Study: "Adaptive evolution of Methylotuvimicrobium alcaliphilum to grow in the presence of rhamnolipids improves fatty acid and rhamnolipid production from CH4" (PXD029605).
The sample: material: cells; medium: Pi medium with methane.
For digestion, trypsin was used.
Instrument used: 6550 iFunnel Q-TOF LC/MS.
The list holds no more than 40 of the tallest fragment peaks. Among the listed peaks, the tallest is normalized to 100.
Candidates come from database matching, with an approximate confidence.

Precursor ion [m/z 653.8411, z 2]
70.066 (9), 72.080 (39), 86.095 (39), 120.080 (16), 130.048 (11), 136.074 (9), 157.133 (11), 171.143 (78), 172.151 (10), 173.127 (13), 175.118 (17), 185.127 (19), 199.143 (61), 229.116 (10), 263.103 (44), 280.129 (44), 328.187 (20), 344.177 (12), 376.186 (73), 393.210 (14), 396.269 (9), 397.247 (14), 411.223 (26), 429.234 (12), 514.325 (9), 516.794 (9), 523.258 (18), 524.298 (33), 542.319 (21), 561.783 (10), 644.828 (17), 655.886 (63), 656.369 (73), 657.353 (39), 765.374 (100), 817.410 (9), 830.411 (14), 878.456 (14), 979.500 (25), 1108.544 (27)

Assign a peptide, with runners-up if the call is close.
VVETLPNTMFR
Certainty: confident
Other contenders: none

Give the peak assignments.
765.374 = y6, 199.143 = b2, 86.095 = imm L/I, 72.080 = imm V, 1108.544 = y9, 411.223 = b4-H2O, 979.500 = y8, 542.319 = b5, 328.187 = b3, 175.118 = y1, 120.080 = imm F, 878.456 = y7, 429.234 = b4, 229.116 = int(VE), 70.066 = imm P, 514.325 = a5

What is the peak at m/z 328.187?
The m/z 328.187 peak is b3, meaning the first 3 residues (VVE), charge 1+.

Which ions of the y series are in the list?
y1, y6, y7, y8 and y9.

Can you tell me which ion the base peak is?
The peak at m/z 765.374 is assigned to y6, which represents the last 6 residues (PNTMFR), charge 1+.